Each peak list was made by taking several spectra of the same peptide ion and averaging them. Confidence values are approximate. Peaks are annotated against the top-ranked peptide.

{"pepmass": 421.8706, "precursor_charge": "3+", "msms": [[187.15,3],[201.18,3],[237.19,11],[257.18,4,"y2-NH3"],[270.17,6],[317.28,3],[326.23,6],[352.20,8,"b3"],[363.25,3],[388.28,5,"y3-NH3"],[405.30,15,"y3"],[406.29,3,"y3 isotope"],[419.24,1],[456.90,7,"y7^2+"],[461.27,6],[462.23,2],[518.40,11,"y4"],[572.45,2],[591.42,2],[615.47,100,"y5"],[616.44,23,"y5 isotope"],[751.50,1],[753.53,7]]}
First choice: STYC[Carbamidomethyl]HPIMVR 90%
Molecular formula: C54H86N16O15S2; Matched intensity: 76%; Bonds covered: 4 of 9; Stretches of unproven order: S1-Y3, C4-H5, M8-R10

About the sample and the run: The sample derives from Zea mays. Fragmentation was carried out by HCD. MS2 resolution: low (0.5 m/z tolerance).